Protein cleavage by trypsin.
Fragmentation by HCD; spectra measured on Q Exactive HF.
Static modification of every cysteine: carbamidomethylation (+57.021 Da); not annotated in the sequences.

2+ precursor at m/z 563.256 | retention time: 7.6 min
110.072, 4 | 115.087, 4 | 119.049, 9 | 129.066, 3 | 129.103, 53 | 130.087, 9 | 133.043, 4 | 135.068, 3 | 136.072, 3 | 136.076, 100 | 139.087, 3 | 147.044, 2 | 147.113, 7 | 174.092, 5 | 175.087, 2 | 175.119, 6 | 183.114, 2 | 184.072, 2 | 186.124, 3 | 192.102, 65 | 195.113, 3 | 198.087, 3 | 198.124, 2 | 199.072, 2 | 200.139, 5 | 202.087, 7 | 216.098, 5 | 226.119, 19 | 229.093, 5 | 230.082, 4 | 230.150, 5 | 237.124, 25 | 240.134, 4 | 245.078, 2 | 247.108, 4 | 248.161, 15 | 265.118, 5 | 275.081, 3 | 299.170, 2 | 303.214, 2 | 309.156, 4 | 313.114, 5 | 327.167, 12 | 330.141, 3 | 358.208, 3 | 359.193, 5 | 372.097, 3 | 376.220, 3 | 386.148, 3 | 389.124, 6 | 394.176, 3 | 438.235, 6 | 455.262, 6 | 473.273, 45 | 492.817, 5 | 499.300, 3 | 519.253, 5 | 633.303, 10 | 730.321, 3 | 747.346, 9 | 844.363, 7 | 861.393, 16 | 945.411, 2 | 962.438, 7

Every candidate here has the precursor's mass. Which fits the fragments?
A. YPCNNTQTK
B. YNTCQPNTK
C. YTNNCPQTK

C. Looking at matched b and y ions, we get 4 for A, 4 for B and 9 for C.

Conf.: 0.99
Annotation: {"y1": 147.113, "y2": 248.161, "y3": 376.220, "y4": 473.273, "y5": 633.303, "y6": 747.346, "y7": 861.393, "y8": 962.438, "b2": 265.118, "y1-H2O": 129.103, "y1-NH3": 130.087, "y2-H2O": 230.150, "y3-H2O": 358.208, "y3-NH3": 359.193, "y4-H2O": 455.262, "y6-NH3": 730.321, "y7-NH3": 844.363, "y8-NH3": 945.411, "b2-H2O": 247.108, "a2": 237.124, "int(TN-H2O)": 198.087, "int(PQ-CO)": 198.124, "int(TN)": 216.098, "int(PQ)": 226.119, "int(NN)": 229.093, "int(NC)": 275.081, "int(PQT-H2O)": 309.156, "int(PQT)": 327.167, "int(TNN)": 330.141, "int(CPQ)": 386.148, "int(NNC)": 389.124, "imm(C(cam))": 133.043, "imm(Y)": 136.076}